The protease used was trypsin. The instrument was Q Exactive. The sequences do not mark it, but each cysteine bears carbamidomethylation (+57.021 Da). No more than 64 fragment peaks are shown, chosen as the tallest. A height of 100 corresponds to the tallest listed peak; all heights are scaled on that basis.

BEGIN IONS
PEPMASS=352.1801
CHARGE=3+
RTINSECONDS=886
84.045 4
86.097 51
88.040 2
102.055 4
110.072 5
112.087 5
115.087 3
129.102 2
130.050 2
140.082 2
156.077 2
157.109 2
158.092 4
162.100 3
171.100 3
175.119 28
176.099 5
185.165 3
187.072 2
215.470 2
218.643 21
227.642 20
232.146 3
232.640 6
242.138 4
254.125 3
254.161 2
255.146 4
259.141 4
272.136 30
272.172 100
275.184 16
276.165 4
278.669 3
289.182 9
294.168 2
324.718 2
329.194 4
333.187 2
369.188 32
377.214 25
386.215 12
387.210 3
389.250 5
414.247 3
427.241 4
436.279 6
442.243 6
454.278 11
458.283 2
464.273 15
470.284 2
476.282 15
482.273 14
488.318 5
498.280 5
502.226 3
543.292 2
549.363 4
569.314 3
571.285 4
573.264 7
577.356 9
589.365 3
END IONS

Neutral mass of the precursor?
1053.518 Da, i.e. (m/z − 1.00728) × 3.

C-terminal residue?
Arginine [R].

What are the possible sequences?
  RDPIADDPR [confident, 99%]

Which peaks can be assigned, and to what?
imm L/I 86.10
imm D 88.04
imm R-NH3 112.09
y1-H2O 157.11
y1-NH3 158.09
y1 175.12
AD internal 187.07
b2-H2O 254.13
y2-H2O 254.16
y2-NH3 255.15
b2 272.14
y2 272.17
b3 369.19
a4 454.28
b4 482.27
y4 502.23
y5 573.26
Likely interfering peptide: HRGILVTTR, 3+, precursor 351.55. Ions: y2 276.17, b2 294.17, y3 377.21, b4 464.27, y4 476.28, b5 577.36, y5 589.37